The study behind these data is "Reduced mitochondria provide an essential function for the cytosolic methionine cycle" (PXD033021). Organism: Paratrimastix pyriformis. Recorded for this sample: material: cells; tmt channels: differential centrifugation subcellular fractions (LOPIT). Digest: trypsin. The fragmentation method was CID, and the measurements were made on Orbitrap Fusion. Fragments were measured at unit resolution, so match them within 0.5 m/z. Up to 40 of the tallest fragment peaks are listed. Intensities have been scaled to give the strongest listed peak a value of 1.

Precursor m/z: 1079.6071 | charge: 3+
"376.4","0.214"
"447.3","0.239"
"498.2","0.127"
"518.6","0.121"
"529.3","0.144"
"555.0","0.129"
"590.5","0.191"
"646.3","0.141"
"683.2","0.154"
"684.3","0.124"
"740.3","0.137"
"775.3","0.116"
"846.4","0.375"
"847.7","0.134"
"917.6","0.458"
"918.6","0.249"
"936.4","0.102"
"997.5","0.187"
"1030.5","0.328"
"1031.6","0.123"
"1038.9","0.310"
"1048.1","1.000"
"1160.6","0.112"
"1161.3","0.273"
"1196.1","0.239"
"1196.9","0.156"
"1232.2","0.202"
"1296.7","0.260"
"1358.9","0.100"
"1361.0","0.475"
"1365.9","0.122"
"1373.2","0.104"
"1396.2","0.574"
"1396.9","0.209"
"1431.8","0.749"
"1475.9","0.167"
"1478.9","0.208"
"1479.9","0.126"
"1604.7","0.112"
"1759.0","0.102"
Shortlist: {"[TMT6plex]-HTLNATQIAWIN[Deamidated]AGSALTLIAAEQAAK[TMT6plex]": 0.70}
Assigned peaks: 376.4 -> y1 | 447.3 -> y2 | 518.6 -> y3 | 646.3 -> y4 | 775.3 -> y5 | 846.4 -> y6 | 917.6 -> y7 | 1030.5 -> y8 | 1759.0 -> y16 | 936.4 -> y17²⁺ | 498.2 -> b7²⁺ | 555.0 -> b8²⁺ | 590.5 -> b9²⁺ | 1365.9 -> b10 | 1478.9 -> b11 | 740.3 -> b11²⁺ | 997.5 -> b17²⁺ | 1160.6 -> b20²⁺ | 1196.1 -> b21²⁺ | 1296.7 -> b23²⁺ | 1396.2 -> b25²⁺ | 1431.8 -> b26²⁺ | 1038.9 -> b18-H2O²⁺ | 918.6 -> y7+i | 1031.6 -> y8+i | 1479.9 -> b11+i